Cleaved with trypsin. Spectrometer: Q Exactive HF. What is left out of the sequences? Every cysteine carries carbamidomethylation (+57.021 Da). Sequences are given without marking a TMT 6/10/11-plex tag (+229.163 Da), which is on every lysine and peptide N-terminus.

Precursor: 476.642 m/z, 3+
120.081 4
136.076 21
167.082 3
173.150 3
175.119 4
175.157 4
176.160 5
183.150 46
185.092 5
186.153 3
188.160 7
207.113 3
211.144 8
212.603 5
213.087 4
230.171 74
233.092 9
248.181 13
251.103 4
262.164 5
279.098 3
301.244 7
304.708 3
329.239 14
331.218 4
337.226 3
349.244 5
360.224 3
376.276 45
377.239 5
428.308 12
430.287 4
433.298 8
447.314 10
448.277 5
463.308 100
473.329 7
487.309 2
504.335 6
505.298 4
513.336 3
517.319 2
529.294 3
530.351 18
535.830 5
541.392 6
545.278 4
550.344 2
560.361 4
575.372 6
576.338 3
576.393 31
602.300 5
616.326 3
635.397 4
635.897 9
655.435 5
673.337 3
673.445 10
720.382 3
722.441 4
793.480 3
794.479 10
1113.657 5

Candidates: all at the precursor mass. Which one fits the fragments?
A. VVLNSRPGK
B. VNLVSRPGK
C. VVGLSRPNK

It is A, VVLNSRPGK.

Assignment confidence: 99%
Annotation: 376.276 = y1 | 433.298 = y2 | 530.351 = y3 | 550.344 = y8^2 | 329.239 = b1 | 428.308 = b2 | 541.392 = b3 | 655.435 = b4 | 301.244 = a1 | 230.171 = intact tag